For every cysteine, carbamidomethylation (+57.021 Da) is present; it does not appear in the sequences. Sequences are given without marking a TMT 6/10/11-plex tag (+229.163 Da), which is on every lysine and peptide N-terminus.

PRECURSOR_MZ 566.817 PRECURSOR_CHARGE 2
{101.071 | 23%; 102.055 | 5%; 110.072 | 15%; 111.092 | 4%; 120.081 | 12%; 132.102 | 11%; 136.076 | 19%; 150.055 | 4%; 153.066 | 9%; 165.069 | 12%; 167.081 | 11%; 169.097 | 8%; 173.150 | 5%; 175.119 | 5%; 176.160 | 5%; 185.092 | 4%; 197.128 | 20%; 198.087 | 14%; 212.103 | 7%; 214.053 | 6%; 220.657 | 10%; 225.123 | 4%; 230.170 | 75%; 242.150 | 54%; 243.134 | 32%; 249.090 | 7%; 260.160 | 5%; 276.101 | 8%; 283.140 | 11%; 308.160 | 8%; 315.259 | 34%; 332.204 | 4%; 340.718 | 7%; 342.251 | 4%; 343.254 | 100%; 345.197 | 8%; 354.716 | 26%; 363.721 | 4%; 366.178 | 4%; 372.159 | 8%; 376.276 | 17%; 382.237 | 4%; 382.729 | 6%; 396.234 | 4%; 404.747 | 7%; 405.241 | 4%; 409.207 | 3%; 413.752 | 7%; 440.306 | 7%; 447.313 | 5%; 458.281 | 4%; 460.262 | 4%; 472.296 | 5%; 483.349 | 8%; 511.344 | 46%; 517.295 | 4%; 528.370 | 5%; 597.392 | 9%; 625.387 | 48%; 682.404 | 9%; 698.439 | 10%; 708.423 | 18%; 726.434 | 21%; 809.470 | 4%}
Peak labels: b1 343.25, cleaved tag 230.17, y2-H2O 242.15, b4 625.39, b3 511.34, a1 315.26, y2-NH3 243.13, Q immonium 101.07, b5 726.43, b5-H2O 708.42, y1 132.10, int. PAN 283.14, a5 698.44, a4 597.39, a3 483.35, b2 440.31, y2 260.16, b6-CH4SO 809.47
Candidate: LPANTM[Oxidation]QL, probability 99%
Elemental formula: C46[13C]4H86N11[15N]O15S
Calculated monoisotopic mass: 1131.6161 Da
Bond coverage: 7 of 7
Protein: Keratocan (KERA, O60938)
Position in protein: 211-218
Organism: Homo sapiens
Observed mass: 1131.619 Da

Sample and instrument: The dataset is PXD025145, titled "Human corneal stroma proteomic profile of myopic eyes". This one is from Homo sapiens. The peptides result from digestion with trypsin. Setup: Q Exactive, HCD.